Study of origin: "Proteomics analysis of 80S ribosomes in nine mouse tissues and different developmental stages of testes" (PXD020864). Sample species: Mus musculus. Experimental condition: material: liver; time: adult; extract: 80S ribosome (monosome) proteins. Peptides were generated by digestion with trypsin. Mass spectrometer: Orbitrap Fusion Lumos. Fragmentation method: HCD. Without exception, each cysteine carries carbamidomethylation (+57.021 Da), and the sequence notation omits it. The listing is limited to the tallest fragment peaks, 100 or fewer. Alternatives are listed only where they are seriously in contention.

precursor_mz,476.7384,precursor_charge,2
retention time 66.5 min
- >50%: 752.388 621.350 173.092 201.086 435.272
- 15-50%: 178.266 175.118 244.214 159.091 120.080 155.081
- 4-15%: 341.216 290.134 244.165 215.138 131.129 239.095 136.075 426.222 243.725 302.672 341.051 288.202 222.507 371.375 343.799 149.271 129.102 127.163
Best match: AEMWFIR
ID confidence: 0.99
Molecular formula: C45H65N11O10S; Precursor mass error: -1.5 ppm; Intensity explained: 62%; Bond coverage: 5 of 6; Residues the ladder does not order: A1-E2
Explained peaks: {"752.39": "y5", "621.35": "y4", "173.09": "a2", "201.09": "b2", "435.27": "y3", "175.12": "y1", "159.09": "immonium W", "120.08": "immonium F", "288.20": "y2"}